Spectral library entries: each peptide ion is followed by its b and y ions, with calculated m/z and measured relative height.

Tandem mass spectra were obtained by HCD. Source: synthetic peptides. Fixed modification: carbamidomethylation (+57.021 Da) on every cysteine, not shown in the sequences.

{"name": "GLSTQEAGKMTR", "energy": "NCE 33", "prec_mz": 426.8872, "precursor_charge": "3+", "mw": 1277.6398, "mzs": [171.113,175.119,258.145,268.155,276.167,296.665,332.184,396.705,407.207,460.735,502.247,511.258,535.302,554.774,592.324,663.361,792.403,920.462], "intensities": [400,330,100,20,190,90,160,100,480,260,50,340,140,839,759,969,999,400], "ion": ["b2","y1","b3","y4^2","y2","y5^2","y6^2","y7^2","y3","y8^2","b10^2","y9^2","y4","y10^2","y5","y6","y7","y8"]}

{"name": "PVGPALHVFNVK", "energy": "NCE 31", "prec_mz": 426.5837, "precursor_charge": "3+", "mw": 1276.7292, "mzs": [147.113,197.128,246.181,254.150,336.695,360.224,372.214,386.229,422.240,428.756,459.763,464.274,507.293,512.801,516.785,535.324,541.311,566.319,590.846,606.361,672.383,743.420,771.451,856.504,927.541,1024.594,1081.615], "intensities": [434,358,207,151,226,170,302,113,151,151,57,94,452,490,75,189,999,57,226,490,75,565,19,151,132,38,19], "ion": ["y1","b2","y2","b3","b7^2","y3","y6^2","b8^2","b5","y7^2","b9^2","y8^2","y4","y9^2","b10^2","b6","y10^2","b11^2","y11^2","y5","b7","y6","b8","y7","y8","y9","y10"]}

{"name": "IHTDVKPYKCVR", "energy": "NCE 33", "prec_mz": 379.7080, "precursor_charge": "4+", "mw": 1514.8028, "mzs": [175.119,217.613,251.150,274.187,274.815,281.660,350.536,352.198,363.192,411.718,434.218,467.225,468.247,475.766,525.300,562.313,566.293,582.813,633.337,725.376,822.429,950.524], "intensities": [190,20,539,150,50,40,30,60,130,999,569,220,110,160,40,609,30,40,40,490,430,10], "ion": ["y1","y3^2","b2","y2","y6^3","y4^2","y8^3","b3","y5^2","y6^2","y3","b4","y11^3","y7^2","y8^2","y4","b5","y9^2","y10^2","y5","y6","y7"]}

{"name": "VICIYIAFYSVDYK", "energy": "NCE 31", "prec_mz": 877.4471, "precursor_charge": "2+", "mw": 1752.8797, "mzs": [147.113,213.160,310.176,373.190,425.203,486.274,524.271,611.304,649.338,774.367,833.459,921.435,992.472,1105.556,1268.620,1381.704,1541.734], "intensities": [80,310,270,969,310,170,170,360,90,360,150,659,999,559,919,280,300], "ion": ["y1","b2","y2","b3","y3","b4","y4","y5","b5","y6","b7","y7","y8","y9","y10","y11","y12"]}

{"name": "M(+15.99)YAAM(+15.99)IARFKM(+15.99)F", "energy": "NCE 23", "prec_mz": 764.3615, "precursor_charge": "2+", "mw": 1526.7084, "mzs": [311.106,313.122,382.143,441.217,453.180,573.794,588.285,600.216,608.304,609.312,681.822,713.300,744.386,784.337,815.423,928.507,940.438,1075.543,1087.506,1146.580,1215.601,1217.617], "intensities": [579,809,480,150,240,100,210,190,719,300,929,200,280,170,360,290,200,330,190,480,999,450], "ion": ["b2","y2","b3","y3","b4","y9^2","y4","b5","b10^2","y10^2","b11^2","b6","y5","b7","y6","y7","b8","y8","b9","y9","b10","y10"]}

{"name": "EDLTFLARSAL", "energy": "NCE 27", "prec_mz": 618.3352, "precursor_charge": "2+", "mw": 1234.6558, "mzs": [132.102,203.139,245.077,290.171,358.161,389.235,439.758,446.272,459.209,473.753,496.300,517.309,552.788,606.277,630.393,719.361,777.462,878.509,946.499,991.594,1033.531,1104.568,1106.620], "intensities": [100,60,470,30,210,30,30,230,180,20,30,729,20,70,889,40,999,709,70,140,50,60,20], "ion": ["y1","y2","b2","y3","b3","y7^2","y8^2","y4","b4","b8^2","y9^2","y5","b10^2","b5","y6","b6","y7","y8","b8","y9","b9","b10","y10"]}

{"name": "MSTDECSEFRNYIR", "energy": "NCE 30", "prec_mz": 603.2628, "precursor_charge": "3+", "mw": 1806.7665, "mzs": [175.119,219.080,434.743,499.264,542.780,565.309,622.796,687.317,744.830,795.354,838.870], "intensities": [80,80,60,30,50,10,160,320,310,669,999], "ion": ["y1","b2","y6^2","y7^2","y8^2","y4","y9^2","y10^2","y11^2","y12^2","y13^2"]}